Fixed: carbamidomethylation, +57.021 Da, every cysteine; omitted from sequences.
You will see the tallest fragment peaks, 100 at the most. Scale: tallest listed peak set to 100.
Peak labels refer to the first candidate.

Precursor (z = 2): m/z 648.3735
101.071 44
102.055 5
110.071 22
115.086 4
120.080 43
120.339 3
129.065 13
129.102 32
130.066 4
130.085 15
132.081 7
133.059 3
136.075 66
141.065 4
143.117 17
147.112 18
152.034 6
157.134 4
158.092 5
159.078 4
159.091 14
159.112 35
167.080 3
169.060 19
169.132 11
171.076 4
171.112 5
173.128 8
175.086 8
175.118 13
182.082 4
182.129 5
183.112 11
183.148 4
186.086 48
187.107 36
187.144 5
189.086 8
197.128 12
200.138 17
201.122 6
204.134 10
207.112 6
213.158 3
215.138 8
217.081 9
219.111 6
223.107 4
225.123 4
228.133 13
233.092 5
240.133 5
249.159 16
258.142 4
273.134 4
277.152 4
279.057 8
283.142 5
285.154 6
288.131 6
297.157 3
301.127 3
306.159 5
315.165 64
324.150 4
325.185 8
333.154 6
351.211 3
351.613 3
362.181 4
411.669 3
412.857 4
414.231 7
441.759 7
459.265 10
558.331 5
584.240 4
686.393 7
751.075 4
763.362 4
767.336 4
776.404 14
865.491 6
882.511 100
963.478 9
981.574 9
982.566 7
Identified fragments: 175.118 = y1 +R, 459.265 = y5, 558.331 = y6 +V, 686.393 = y7 +Q, 882.511 = y9 +PV, 441.759 = y9++, 981.574 = y10 +V, 187.107 = b2 +SV, 315.165 = b3 +Q, 414.231 = b4 +V, 158.092 = y1-NH3, 865.491 = y9-NH3, 297.157 = b3-H2O, 159.112 = a2, 228.133 = internal-GGL, 285.154 = internal-QVG, 325.185 = internal-QVP, 101.071 = immonium Q
ID: SVQVPVQVGGGLR
Est. probability: 99%
PTMs: none
Molecular formula: C56H98N18O17
Precursor error: -2.5 ppm
Bonds covered: 7 of 12
Precursor neutral mass: 1294.732 Da

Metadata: Enzyme: trypsin. Peptides were fragmented with HCD and the spectra were recorded on Q Exactive.